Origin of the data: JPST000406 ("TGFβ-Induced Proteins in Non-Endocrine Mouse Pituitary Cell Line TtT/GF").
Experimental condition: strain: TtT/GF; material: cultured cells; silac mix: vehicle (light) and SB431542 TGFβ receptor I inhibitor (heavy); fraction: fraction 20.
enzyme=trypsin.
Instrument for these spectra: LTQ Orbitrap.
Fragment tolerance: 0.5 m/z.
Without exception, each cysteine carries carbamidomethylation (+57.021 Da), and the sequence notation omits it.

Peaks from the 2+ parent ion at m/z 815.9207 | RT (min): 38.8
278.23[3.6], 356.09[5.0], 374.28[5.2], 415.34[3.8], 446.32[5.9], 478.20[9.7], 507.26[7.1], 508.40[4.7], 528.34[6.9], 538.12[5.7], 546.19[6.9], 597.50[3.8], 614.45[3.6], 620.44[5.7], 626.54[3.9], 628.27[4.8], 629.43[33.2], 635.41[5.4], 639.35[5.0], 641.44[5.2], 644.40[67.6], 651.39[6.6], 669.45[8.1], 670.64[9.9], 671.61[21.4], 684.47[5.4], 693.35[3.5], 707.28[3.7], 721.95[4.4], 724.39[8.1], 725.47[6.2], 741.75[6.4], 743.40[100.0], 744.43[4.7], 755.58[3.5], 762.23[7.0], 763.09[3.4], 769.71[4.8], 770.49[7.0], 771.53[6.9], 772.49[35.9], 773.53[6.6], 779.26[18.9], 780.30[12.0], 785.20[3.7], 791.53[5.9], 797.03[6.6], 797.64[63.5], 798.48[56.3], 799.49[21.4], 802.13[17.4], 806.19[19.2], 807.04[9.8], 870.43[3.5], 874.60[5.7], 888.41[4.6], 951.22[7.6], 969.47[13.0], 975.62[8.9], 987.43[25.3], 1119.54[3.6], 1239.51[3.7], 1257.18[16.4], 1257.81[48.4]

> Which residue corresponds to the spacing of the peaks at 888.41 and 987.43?
Subtraction gives 99.02, which matches the residue mass of valine (V) (99.07).

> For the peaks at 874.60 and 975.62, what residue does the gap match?
Difference 101.02, in line with threonine (T) (residue mass 101.05).

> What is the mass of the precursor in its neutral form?
Computed: 1629.827 Da. Method: (m/z − 1.00728) × 2.

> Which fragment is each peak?
y2+: 278.23
y4+: 446.32
y6+: 644.40
y7+: 743.40
y8+: 874.60
y9+: 975.62
y12+: 1257.81
y12++: 629.43
y13++: 693.35
y14++: 721.95
y15++: 772.49
b4+: 374.28
b6+: 528.34
b9+: 888.41
b10+: 987.43
b4-H2O+: 356.09
b7-NH3+: 639.35
b9-H2O+: 870.43
b10-H2O+: 969.47
a7+: 628.27
y7+ M+1: 744.43

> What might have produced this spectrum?
STGQPGQTMVPTPAPR(+6.02)
Match confidence: confident

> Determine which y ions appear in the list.
y2, y4, y6, y7, y8, y9, y12, y13, y14 and y15.

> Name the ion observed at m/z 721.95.
It is y14++ at m/z 721.95: the last 14 residues (GQPGQTMVPTPAPR), charge 2+.

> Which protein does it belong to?
EH domain-binding protein 1-like protein 1 (Ehbp1l1, Q99MS7), residues 290 to 305.

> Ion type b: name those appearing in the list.
b4, b6, b9 and b10.